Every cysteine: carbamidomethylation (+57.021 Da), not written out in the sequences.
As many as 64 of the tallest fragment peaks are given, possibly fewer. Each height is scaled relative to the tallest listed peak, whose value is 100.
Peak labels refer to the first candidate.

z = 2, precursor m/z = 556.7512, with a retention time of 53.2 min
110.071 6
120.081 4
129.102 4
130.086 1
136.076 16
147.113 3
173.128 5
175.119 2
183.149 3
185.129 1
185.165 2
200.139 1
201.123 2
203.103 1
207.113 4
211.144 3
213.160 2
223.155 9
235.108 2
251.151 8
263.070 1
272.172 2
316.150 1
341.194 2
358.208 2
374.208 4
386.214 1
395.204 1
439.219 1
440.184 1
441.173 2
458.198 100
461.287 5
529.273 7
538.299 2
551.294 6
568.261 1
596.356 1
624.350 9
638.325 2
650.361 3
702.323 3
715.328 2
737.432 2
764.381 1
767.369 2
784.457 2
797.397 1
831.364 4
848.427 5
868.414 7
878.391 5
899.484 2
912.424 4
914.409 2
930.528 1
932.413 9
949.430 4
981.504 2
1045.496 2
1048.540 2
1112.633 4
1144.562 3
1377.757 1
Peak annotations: 147.11 y1 +K, 439.22 y3 +YE, 568.26 y4 +E, 715.33 y5 +F, 878.39 y6 +Y, 949.43 y7 +A, 235.11 b2 +YA, 129.10 y1-18, 130.09 y1-17, 207.11 a2, 120.08 imm F, 136.08 imm Y
Proposed peptide: YAYFEYEK - firm
PTMs: none | Chemical formula: C55H69N9O16 | Monoisotopic mass: 1111.4862 Da | Mass error: +1.5 ppm | Bond coverage: 6 of 7 | Precursor neutral mass: 1111.488 Da | Residues the ladder does not order: Y6-E7
Probable co-eluting peptide: HIPIYITEDM(ox)VGHK/3 at m/z 556.95, with 251.15 b2, 341.19 y3, 461.29 b4, 624.35 b5, 702.32 y6, 737.43 b6, 831.36 y7, 932.41 y8, 1045.50 y9

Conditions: For digestion, trypsin was used. The mass spectrometer was Orbitrap Exploris 480.